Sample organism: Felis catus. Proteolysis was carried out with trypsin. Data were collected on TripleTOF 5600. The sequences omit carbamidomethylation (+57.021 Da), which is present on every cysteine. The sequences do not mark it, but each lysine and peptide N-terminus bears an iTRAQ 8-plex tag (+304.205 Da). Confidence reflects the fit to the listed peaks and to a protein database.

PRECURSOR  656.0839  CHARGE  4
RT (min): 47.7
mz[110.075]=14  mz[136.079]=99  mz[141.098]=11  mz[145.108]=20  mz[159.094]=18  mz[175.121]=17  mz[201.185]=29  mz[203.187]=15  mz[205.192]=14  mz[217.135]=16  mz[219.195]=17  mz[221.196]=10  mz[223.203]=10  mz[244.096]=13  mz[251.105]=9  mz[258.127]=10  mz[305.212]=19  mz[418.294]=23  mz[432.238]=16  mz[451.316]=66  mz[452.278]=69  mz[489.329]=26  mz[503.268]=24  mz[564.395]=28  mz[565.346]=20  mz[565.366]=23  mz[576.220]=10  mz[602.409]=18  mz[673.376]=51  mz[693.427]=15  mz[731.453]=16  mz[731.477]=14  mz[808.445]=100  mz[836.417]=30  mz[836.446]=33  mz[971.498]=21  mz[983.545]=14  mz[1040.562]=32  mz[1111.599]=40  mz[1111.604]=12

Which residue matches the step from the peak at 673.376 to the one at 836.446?
The gap equals 163.070 and corresponds to tyrosine (Y), which has a residue mass of 163.063.

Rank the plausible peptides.
- LALEHDGAPFTDDVYGLAWAR (almost certain, 99%)

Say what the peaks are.
imm. Y = 136.079, imm. W = 159.094, y_1 = 175.121, tag ion = 305.212, b_1 = 418.294, y_3 = 432.238, b_2 = 489.329, y_4 = 503.268, b_3 = 602.409, y_6 = 673.376, b_4 = 731.453, y_7 = 836.446, b_6 = 983.545, b_7 = 1040.562, b_8 = 1111.604